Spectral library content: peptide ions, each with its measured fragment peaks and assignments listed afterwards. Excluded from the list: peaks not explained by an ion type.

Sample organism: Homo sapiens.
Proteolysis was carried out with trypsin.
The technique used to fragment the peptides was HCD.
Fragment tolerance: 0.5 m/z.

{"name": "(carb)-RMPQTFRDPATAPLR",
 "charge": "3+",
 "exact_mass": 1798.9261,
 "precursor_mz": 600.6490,
 "mz": [200.28,303.20,331.20,368.27,369.38,385.35,386.26,456.32,480.82,538.70,556.23,557.39,558.32,586.69,628.40,657.34,686.81,708.41,725.54,726.57,735.40,813.40,840.53,841.57,1058.58,1059.55],
 "I": [12,7,11,23,5,14,5,11,9,14,6,23,7,45,10,9,12,13,100,59,12,5,9,6,9,6],
 "ion": ["b1","a2","b2","y3-NH3","y3-NH3 iso1","y3","y3 iso1","y4","b7++","b8++","b4","y5","y5 iso1","b9++","y6","b5","y12++","b12++","y7","y7 iso1","y13++","b14++","y8","y8 iso1","b8-NH3","b8-NH3 iso1"]}
Confidence in the match: 85%